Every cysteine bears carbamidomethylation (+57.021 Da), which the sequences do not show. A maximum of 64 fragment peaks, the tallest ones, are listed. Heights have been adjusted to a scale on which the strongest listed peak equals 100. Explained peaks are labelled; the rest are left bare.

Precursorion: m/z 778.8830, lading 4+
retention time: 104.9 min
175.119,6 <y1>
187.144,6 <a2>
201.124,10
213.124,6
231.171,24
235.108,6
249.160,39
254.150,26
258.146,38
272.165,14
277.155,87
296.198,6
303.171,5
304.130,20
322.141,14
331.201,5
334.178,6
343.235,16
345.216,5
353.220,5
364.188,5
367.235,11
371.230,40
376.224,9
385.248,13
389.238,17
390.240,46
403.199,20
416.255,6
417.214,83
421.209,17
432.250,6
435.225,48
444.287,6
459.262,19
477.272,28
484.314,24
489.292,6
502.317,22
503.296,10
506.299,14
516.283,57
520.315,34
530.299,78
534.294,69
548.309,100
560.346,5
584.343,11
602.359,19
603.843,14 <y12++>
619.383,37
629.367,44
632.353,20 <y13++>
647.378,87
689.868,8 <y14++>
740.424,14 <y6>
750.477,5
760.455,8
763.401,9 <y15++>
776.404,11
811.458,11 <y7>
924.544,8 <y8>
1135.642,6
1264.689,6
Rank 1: LTFFQGDHNDGLGNAFDGPGGALAHAFLPR
Match confidence: 0.90
Could also be: none found
PTMs: none
Theoretical neutral mass: 3111.4951 Da
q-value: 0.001
Protein match: Matrix metalloproteinase-28 (MMP28, Q9H239)
Order taken from the database: L1-A15, P19-A22, H25-P29

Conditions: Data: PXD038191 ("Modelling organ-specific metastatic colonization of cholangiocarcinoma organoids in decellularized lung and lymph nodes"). The sample derives from Homo sapiens. Decellularized human lung and lymph node extracellular matrix scaffolds were profiled by proteomics to define tissue-specific ECM composition. The scaffolds serve as a model of metastatic colonization by cholangiocarcinoma organoids. This deposit covers the decellularized tissue samples, label-free. Sample details: material: decellularized lung tissue. Proteins were digested with trypsin. Instrument: Orbitrap Fusion Lumos (fragmentation by HCD).